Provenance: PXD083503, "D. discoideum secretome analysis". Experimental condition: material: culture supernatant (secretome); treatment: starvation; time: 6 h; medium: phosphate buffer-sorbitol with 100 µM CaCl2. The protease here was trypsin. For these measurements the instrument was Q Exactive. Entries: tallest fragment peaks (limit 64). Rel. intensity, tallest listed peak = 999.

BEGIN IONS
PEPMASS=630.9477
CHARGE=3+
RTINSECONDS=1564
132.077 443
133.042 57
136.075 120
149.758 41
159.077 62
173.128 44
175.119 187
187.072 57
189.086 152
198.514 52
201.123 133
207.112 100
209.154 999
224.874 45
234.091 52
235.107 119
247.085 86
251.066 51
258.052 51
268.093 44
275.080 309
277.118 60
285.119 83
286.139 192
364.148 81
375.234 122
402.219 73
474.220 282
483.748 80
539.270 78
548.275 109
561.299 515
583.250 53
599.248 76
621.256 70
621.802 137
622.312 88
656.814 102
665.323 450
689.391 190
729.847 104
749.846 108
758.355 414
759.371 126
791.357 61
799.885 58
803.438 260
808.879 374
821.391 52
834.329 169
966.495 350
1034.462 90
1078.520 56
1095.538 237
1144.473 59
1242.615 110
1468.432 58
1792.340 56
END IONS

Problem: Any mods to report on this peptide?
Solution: Yes. Modification list: carbamidomethylation on C2.

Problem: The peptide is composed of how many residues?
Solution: Length: 16 residues.

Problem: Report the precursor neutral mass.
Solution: Taking the proton mass 1.00728 off the m/z and then multiplying by 3 gives 1889.821 Da.

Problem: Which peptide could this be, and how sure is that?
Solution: NC[Carbamidomethyl]TGESFEYNKGETVR
Confidence: 0.99
Alternative assignments: none in contention

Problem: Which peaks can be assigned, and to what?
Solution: {"y5": 561.30, "y11^2+": 665.32, "y13^2+": 758.36, "y14^2+": 808.88, "y8": 966.50, "b2": 275.08, "y7": 803.44, "y9": 1095.54, "y6": 689.39, "y1": 175.12, "y10^2+": 621.80, "internal TV": 201.12, "y3": 375.23, "imm(Y)": 136.08, "internal SF": 235.11, "y10": 1242.62, "y9^2+": 548.28, "y13-NH3^2+": 749.85, "y12^2+": 729.85, "y11-NH3^2+": 656.81, "internal SF-CO": 207.11, "a2": 247.09, "internal ESF": 364.15, "y8^2+": 483.75, "y9-H2O^2+": 539.27, "y7^2+": 402.22, "internal TG": 159.08, "internal FE": 277.12, "y14-H2O^2+": 799.89, "internal GE": 187.07, "imm(C(cam))": 133.04, "y9-NH3": 1078.52, "b2-NH3": 258.05, "internal TV-CO": 173.13}

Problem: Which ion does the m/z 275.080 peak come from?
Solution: Peak m/z 275.080 -> b2: the first 2 residues (NC), charge 1+.

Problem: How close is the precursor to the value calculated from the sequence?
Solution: m/z (calc) = 630.9477; error = -0.1 ppm.